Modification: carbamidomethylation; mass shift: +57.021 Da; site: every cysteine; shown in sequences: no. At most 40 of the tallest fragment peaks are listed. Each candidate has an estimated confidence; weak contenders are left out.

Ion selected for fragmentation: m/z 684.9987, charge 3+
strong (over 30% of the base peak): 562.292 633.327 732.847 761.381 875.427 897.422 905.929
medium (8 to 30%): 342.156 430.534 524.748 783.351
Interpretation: LEFEAHHNSINQAGSDGVK (confidence 0.90)
Modifications: none; Elemental formula: C87H133N27O31; Calculated monoisotopic mass: 2051.9661 Da; Precursor error: +4.0 ppm; Cleavages seen: 5 of 18; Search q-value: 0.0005; Neutral mass: 2051.974 Da; Residues whose order the peaks leave open: L1-E2, F3-I10, G14-K19
Marked peaks: 905.93 (y17++), 875.43 (y9), 633.33 (y7), 562.29 (y6), 897.42 (y17-NH3++), 761.38 (y8)

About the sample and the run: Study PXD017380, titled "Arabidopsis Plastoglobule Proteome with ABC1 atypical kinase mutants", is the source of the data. The sample was prepared from Arabidopsis thaliana. Proteins were cut into peptides with trypsin. The spectra were recorded on Q Exactive.